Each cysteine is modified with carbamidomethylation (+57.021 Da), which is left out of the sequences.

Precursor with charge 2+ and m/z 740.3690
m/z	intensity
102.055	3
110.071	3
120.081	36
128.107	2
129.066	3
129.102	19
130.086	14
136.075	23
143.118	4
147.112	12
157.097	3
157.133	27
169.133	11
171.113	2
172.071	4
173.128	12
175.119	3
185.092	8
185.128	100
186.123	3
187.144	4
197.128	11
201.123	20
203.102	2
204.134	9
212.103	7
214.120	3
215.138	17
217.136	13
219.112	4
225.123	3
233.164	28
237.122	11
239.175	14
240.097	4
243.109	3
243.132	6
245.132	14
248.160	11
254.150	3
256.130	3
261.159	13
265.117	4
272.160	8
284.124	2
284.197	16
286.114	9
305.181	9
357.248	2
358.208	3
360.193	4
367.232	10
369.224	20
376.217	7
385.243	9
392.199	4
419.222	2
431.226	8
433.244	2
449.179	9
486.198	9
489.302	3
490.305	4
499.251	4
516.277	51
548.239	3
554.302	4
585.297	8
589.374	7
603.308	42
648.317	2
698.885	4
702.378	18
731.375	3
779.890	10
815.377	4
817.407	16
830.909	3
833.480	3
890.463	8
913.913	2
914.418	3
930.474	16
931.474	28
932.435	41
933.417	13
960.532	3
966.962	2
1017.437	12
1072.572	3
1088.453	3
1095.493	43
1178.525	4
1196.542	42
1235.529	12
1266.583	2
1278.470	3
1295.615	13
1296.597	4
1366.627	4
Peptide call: IAVTYDDVSPNTGK, almost certain
Theoretical neutral mass: 1478.7253 Da | Error: -1.2 ppm | Explained intensity: 57% | Protein: Regucalcin (TRIADDRAFT_54463, B3RS39) | Protein positions: 224-237 | Measured neutral mass: 1478.723 Da
Ion assignments:
mz,ion
129.102,y(1)-H2O
130.086,y(1)-NH3
136.075,imm(Y)
143.118,internal AV-CO
147.112,y(1)
157.097,internal SP-CO
157.133,a(2)
171.113,internal AV
173.128,internal VT-CO
185.092,internal SP
185.128,b(2)
186.123,y(2)-H2O
201.123,internal VT
204.134,y(2)
212.103,internal PN
237.122,internal TY-CO
254.150,internal AVT-H2O
265.117,internal TY
272.160,internal AVT
284.197,b(3)
305.181,y(3)
357.248,a(4)
367.232,b(4)-H2O
385.243,b(4)
419.222,y(4)
499.251,y(5)-NH3
516.277,y(5)
585.297,y(6)-H2O
603.308,y(6)
702.378,y(7)
817.407,y(8)
914.418,y(9)-H2O
932.435,y(9)
1095.493,y(10)
1178.525,y(11)-H2O
1196.542,y(11)
1295.615,y(12)

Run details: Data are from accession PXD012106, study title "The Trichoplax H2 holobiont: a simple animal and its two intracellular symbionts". Biological source: Trichoplax sp. H2. Conditions of this sample: material: whole animals. enzyme=trypsin. The measurements used Q Exactive as the mass spectrometer and HCD for fragmentation.